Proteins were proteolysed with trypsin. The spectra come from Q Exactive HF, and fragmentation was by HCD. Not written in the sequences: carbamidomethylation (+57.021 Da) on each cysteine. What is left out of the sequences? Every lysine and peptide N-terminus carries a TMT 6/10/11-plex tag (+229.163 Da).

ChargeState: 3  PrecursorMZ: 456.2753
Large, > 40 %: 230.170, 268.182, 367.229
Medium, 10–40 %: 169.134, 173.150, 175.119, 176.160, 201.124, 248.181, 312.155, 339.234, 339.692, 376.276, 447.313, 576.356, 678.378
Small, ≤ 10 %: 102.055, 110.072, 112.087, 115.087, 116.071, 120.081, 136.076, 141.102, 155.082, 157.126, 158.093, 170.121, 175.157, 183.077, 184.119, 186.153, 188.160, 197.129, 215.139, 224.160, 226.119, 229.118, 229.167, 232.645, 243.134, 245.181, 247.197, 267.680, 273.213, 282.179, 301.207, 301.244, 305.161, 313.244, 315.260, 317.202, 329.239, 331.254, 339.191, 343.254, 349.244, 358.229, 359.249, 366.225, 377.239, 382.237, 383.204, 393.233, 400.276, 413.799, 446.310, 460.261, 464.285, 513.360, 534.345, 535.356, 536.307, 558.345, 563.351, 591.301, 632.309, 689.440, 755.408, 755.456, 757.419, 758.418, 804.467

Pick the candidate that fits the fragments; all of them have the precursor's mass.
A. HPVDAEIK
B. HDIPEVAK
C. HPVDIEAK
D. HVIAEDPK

C. The b and y ions that match come to 12 for A, 5 for B, 14 for C and 3 for D.

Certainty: 99%
Fragment assignments: 102.06 [E immonium]; 110.07 [H immonium]; 184.12 [b1^2]; 224.16 [y2^2]; 230.17 [tag ion]; 232.65 [b2^2]; 282.18 [b3^2]; 312.16 [int. PVD]; 339.23 [a1]; 339.69 [b4^2]; 359.25 [y1-NH3]; 367.23 [b1]; 376.28 [y1]; 447.31 [y2]; 464.29 [b2]; 535.36 [a3]; 558.35 [y3-H2O]; 563.35 [b3]; 576.36 [y3]; 678.38 [b4]; 689.44 [y4]; 804.47 [y5]